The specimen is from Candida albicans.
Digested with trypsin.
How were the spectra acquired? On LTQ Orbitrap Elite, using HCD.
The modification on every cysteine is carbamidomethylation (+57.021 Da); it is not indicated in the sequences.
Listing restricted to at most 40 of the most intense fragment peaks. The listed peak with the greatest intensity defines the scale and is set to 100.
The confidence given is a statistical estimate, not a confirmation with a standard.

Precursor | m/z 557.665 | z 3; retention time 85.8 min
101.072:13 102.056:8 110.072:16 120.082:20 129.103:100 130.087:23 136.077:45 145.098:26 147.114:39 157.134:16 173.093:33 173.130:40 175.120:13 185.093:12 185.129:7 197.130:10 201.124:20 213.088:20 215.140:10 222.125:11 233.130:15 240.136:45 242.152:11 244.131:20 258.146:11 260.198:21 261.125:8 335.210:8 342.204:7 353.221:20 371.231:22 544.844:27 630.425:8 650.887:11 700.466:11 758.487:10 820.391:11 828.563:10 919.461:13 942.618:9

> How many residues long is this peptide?
A total of 14 residues.

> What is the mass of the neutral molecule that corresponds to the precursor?
Mass (neutral) 1669.973 Da, computed as (m/z − 1.00728) × 3.

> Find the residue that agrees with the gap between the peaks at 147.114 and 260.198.
A residue mass of 113.084, that of leucine or isoleucine (L/I), matches the observed gap of 113.084.

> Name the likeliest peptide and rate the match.
EKIPDPYKVELVLK
Estimated probability: 0.99
Runners-up: none close

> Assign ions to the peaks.
129.10 = y1-H2O, 240.14 = b2-H2O, 136.08 = Y immonium, 147.11 = y1, 544.84 = y9 2+, 130.09 = y1-NH3, 371.23 = b3, 260.20 = y2, 353.22 = b3-H2O, 258.15 = b2, 700.47 = y6, 650.89 = y11 2+, 828.56 = y7, 102.06 = a1, 342.20 = internal VEL

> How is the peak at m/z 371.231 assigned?
That's b3 at m/z 371.231, in other words the first 3 residues (EKI), charge 1+.

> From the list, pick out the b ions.
b2 and b3.